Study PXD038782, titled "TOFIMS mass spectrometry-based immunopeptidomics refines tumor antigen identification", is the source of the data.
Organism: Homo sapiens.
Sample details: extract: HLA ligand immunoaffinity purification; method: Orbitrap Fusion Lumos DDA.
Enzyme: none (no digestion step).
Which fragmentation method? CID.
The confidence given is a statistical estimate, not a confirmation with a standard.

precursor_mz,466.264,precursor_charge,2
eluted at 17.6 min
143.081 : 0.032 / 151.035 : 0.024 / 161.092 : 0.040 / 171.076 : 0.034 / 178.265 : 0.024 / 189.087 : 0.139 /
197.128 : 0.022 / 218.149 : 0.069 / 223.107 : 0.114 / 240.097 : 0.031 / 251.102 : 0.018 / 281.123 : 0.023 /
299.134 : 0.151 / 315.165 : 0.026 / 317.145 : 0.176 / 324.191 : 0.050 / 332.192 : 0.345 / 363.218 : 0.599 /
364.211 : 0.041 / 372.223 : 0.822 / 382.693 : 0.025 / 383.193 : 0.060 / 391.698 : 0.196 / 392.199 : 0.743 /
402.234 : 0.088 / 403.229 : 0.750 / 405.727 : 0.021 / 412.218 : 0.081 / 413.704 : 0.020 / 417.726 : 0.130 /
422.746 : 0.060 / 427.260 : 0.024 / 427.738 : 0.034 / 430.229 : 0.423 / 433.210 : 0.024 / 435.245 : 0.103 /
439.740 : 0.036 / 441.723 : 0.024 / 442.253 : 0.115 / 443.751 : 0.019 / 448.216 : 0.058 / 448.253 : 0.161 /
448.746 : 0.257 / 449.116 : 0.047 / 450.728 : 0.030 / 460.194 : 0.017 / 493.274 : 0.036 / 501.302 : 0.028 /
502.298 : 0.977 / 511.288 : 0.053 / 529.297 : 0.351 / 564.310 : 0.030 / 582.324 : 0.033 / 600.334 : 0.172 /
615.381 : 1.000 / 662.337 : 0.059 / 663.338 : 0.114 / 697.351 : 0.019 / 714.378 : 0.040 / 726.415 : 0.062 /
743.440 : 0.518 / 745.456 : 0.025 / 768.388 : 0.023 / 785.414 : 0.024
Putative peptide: STQIVANAK
Conf.: 0.99
Not ruled out: -
PTMs: none
Molecular formula: C39H70N12O14
Calculated mass: 930.5134 Da
Explained intensity: 66%
Bonds covered: 8 of 8
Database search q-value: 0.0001
Source protein: Perilipin-2 (PLIN2, Q99541)
Position in protein: 101-109
Organism: Homo sapiens
Precursor neutral mass: 930.513 Da
Residues whose order the peaks leave open: none
Identified fragments: 161.092: a2, 171.076: b2-H2O, 189.087: b2, 218.149: y2, 299.134: b3-H2O, 315.165: y3-NH3, 317.145: b3, 332.192: y3, 372.223: y7^2+, 402.234: a4, 403.229: y4, 412.218: b4-H2O, 422.746: y8^2+, 430.229: b4, 501.302: a5, 502.298: y5, 511.288: b5-H2O, 529.297: b5, 582.324: b6-H2O, 600.334: b6, 615.381: y6, 697.351: b7-NH3, 714.378: b7, 726.415: y7-NH3, 743.440: y7, 768.388: b8-NH3, 785.414: b8